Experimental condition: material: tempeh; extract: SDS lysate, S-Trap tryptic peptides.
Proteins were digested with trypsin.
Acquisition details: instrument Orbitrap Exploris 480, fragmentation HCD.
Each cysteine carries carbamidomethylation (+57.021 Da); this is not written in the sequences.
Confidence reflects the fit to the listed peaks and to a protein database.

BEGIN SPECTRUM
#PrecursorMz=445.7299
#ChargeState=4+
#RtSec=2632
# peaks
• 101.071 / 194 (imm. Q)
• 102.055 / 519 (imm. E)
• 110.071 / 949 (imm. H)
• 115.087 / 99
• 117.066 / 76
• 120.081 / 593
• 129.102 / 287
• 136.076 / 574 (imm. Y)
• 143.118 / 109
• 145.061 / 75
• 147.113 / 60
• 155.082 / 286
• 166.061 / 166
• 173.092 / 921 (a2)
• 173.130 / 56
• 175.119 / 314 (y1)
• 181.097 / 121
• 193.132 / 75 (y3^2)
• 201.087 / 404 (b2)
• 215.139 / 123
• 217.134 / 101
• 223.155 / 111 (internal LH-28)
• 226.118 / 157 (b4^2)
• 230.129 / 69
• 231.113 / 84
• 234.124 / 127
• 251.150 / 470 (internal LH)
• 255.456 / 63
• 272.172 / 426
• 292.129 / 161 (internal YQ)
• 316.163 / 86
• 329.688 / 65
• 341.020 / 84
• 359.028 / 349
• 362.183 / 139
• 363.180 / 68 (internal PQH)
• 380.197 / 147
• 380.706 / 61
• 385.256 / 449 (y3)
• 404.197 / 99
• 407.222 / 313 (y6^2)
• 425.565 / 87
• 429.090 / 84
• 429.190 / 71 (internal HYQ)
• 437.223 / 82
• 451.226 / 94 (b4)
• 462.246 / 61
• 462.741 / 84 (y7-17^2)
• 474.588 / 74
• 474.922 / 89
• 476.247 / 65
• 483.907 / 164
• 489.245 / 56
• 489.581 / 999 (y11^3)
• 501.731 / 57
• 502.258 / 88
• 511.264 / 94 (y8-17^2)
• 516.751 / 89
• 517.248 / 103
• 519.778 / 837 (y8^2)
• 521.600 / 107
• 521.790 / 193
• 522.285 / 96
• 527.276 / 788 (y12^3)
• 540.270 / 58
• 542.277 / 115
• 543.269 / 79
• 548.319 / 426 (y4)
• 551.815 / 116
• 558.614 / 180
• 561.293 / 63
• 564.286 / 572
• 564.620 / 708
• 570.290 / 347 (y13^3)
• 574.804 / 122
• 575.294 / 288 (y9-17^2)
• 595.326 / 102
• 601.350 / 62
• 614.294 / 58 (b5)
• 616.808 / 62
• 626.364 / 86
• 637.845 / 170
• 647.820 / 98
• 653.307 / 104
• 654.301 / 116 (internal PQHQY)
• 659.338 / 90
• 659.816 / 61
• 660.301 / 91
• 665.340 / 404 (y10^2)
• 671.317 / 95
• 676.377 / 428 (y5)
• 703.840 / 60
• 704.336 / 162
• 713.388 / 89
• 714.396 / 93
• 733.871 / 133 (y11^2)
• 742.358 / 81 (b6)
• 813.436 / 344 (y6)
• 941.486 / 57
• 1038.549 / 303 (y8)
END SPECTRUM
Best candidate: AELHYQPQHQYPLR
Match confidence: confident
Lower-ranked matches: n/a
PTMs: none; Elemental formula: C81H118N24O22; Calculated monoisotopic mass: 1778.8853 Da; Cleavages seen: 11 of 13; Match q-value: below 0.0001; Neutral mass: 1778.890 Da; Residues whose order the peaks leave open: P7-Q8, P12-L13